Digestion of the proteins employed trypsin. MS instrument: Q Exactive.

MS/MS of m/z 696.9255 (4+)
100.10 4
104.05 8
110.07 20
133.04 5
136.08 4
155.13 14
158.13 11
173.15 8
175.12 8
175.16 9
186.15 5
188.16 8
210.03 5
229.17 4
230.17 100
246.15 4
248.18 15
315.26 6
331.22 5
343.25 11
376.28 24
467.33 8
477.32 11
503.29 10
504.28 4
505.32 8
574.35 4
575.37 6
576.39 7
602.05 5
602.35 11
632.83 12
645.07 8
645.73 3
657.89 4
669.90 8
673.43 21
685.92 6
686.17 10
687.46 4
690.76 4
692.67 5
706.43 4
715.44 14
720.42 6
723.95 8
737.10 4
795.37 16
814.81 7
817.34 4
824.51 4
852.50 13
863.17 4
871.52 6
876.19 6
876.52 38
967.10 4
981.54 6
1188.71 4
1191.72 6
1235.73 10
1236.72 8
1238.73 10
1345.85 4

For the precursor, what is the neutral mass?
That works out to 2783.673 Da: (m/z − 1.00728) × 4.

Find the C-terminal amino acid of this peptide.
Lysine, K.

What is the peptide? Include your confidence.
(+229.16)-LC(+57.02)VLHEK(+229.16)TPVSEK(+229.16)VTK(+229.16) [0.99]

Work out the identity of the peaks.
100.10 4 ?
104.05 8 ?
110.07 20 H immonium
133.04 5 C(cam) immonium
136.08 4 ?
155.13 14 ?
158.13 11 ?
173.15 8 ?
175.12 8 ?
175.16 9 ?
186.15 5 ?
188.16 8 ?
210.03 5 ?
229.17 4 ?
230.17 100 cleaved tag
246.15 4 ?
248.18 15 ?
315.26 6 a1
331.22 5 ?
343.25 11 b1
376.28 24 y1
467.33 8 y4^2
477.32 11 y2
503.29 10 b2
504.28 4 ?
505.32 8 ?
574.35 4 a3
575.37 6 y6^2
576.39 7 y3
602.05 5 y10^3
602.35 11 b3
632.83 12 ?
645.07 8 y11^3
645.73 3 ?
657.89 4 ?
669.90 8 b7^2
673.43 21 y8^2
685.92 6 ?
686.17 10 ?
687.46 4 ?
690.76 4 ?
692.67 5 parent-NH3^4
706.43 4 ?
715.44 14 b4
720.42 6 b8^2
723.95 8 y9^2
737.10 4 b13^3
795.37 16 ?
814.81 7 y15^3
817.34 4 ?
824.51 4 ?
852.50 13 b5
863.17 4 ?
871.52 6 ?
876.19 6 ?
876.52 38 ?
967.10 4 y11^2
981.54 6 b6
1188.71 4 ?
1191.72 6 ?
1235.73 10 ?
1236.72 8 ?
1238.73 10 ?
1345.85 4 y8

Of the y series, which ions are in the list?
y1, y2, y3, y4, y6, y8, y9, y10, y11 and y15.

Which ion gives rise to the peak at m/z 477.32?
m/z 477.32 = y2; the last 2 residues (TK), charge 1+.

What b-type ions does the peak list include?
b1, b2, b3, b4, b5, b6, b7, b8 and b13.